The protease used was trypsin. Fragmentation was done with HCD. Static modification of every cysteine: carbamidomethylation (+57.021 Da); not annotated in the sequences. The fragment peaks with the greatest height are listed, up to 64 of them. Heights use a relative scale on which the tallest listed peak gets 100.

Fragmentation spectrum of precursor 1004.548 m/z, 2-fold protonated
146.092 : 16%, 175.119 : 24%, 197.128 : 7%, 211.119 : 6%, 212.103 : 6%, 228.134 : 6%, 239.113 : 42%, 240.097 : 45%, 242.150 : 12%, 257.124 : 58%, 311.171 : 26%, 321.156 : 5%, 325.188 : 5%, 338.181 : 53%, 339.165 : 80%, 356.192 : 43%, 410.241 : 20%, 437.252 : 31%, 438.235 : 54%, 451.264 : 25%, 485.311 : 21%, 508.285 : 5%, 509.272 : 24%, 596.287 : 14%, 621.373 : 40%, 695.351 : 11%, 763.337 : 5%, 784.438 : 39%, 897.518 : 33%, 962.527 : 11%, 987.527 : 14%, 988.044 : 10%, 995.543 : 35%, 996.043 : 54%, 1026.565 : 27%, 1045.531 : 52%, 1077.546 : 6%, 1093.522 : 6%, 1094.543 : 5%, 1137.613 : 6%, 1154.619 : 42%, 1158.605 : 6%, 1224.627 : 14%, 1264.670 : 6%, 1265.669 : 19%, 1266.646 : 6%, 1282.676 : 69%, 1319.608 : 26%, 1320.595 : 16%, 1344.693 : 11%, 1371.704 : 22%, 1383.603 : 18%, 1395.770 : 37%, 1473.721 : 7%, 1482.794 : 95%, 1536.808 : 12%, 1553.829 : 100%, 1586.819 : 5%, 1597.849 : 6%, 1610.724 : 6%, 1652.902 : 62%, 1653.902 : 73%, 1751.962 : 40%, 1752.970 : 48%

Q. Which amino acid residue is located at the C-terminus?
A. Arginine (R).

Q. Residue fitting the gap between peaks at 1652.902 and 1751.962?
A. The residue matching the gap of 99.060 is valine (V), residue mass 99.068.

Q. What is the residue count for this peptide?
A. 17 residues long.

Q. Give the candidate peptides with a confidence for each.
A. QQVVASLQQELYGLLYR
Estimated confidence: 99%

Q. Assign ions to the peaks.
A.
175.119,y1
228.134,int QV
239.113,b2-H2O
240.097,b2-NH3
242.150,int LQ
257.124,b2
321.156,y2-NH3
338.181,y2
339.165,b3-NH3
356.192,b3
437.252,b4-H2O
438.235,b4-NH3
451.264,y3
508.285,b5-H2O
509.272,b5-NH3
621.373,y5
784.438,y6
897.518,y7
995.543,parent-H2O++
996.043,parent-NH3++
1026.565,y8
1094.543,b10-NH3
1154.619,y9
1264.670,y10-H2O
1282.676,y10
1395.770,y11
1482.794,y12
1536.808,y13-NH3
1553.829,y13
1652.902,y14
1653.902,b15-NH3
1751.962,y15
1752.970,y15 isotope

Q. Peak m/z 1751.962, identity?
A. m/z 1751.962 = y15; the last 15 residues (VVASLQQELYGLLYR), charge 1+.